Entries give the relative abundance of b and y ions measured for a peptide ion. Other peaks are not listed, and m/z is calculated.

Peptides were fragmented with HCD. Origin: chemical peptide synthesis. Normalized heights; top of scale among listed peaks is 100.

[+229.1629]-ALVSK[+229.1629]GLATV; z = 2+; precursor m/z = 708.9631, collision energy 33
219.134[5] y2
290.171[1] y3
301.207[34] b1
414.291[31] b2
479.328[24] b5²⁺
507.839[20] b6²⁺
513.360[24] b3
564.381[75] b7²⁺
599.900[100] b8²⁺
600.392[47] b4
650.424[61] b9²⁺
817.534[3] y6
904.567[11] y7
1003.635[7] y8
1116.719[7] y9

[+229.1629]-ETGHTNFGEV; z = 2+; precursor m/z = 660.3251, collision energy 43
118.086[3] y1
359.213[21] b1
378.198[44] b5²⁺
435.219[32] b6²⁺
460.260[18] b2
508.754[6] b7²⁺
517.282[100] b3
537.264[10] b8²⁺
654.341[29] b4
755.389[4] b5
869.431[5] b6

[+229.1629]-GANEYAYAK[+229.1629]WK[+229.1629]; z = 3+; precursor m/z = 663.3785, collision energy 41
287.192[34] b1
358.229[28] b2
376.276[75] y1
460.310[12] y3²⁺
472.272[44] b3
495.829[17] y4²⁺
562.355[84] y2
577.360[17] y5²⁺
601.314[100] b4
612.879[12] y6²⁺
694.411[16] y7²⁺
713.890[27] b9²⁺
758.932[5] y8²⁺
764.378[61] b5
806.930[6] b10²⁺
815.953[18] y9²⁺
835.415[68] b6
851.472[5] y10²⁺
919.613[18] y3
990.650[22] y4
998.478[39] b7
1069.515[30] b8
1153.713[16] y5
1224.750[13] y6
1387.814[5] y7
1426.773[2] b9
1516.856[2] y8